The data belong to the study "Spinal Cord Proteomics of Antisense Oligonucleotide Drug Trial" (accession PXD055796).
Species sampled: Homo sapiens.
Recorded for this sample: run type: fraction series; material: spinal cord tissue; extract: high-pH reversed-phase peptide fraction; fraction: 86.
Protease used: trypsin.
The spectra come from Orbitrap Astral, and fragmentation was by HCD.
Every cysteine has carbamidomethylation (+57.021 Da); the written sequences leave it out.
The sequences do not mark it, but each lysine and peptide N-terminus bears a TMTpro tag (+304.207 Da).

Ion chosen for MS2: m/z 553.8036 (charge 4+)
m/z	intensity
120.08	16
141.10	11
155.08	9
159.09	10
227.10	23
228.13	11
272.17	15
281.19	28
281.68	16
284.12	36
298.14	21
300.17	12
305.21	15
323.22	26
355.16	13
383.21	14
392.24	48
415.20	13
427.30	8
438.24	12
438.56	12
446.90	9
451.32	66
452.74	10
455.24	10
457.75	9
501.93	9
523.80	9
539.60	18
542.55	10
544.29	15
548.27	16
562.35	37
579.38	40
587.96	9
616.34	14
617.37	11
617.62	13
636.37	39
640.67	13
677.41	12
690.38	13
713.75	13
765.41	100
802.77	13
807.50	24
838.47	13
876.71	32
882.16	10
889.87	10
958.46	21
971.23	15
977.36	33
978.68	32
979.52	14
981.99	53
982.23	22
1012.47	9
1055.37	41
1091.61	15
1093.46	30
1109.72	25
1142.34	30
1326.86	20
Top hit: SPFEVQVGPEAGMQK
Confidence in the match: 99%
Other candidates: n/a
Modifications: only the fixed ones
Calculated monoisotopic mass: 2211.1855 Da
Precursor mass error: -0.1 ppm
Bonds covered: 7 of 14
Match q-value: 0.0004
Protein's organism: Homo sapiens
Assignments: immonium F at 120.08, y2-NH3++ at 281.68, int GPE at 284.12, int PEA at 298.14, tag ion at 305.21, int GPEA at 355.16, b1 at 392.24, y1 at 451.32, y2-NH3 at 562.35, y2 at 579.38, b3 at 636.37, b4 at 765.41, y5 at 838.47, b7 at 1091.61